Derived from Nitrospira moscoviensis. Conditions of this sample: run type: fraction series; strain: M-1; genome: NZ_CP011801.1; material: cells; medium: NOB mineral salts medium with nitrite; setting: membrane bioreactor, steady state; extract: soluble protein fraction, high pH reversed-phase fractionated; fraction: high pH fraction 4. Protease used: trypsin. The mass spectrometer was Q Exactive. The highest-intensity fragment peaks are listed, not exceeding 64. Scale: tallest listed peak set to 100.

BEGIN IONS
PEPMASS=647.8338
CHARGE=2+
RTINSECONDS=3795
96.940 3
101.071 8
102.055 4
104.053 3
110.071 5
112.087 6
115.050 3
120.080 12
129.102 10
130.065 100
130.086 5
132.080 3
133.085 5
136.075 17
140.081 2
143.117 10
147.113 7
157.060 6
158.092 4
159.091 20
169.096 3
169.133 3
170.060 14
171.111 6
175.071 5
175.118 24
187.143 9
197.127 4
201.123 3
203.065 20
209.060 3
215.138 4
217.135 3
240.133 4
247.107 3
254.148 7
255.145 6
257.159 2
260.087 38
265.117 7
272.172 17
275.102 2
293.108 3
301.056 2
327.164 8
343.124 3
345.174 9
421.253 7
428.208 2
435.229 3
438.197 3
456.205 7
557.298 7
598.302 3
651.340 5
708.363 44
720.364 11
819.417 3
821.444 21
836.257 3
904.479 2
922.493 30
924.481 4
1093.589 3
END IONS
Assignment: SDGLTIGTEFVR [99%]
Mods: none; Calculated mass: 1293.6565 Da; Precursor mass error: -2.6 ppm; Share of listed intensity explained: 38%; Protein: NADH:ubiquinone reductase (non-electrogenic) (ndh, A0A0K2GB79); Organism: Nitrospira moscoviensis; Stretches of unproven order: S1-D2, T8-E9, F10-V11
Peak labels:
Imm-E 102.055
Imm-R-NH3 112.087
Imm-F 120.080
y1-NH3 158.092
a2 175.071
y1 175.118
b2 203.065
y2-NH3 257.159
b3 260.087
y3 421.253
b5-H2O 456.205
y5 651.340
y6 708.363
y7 821.444
y8-H2O 904.479
y8 922.493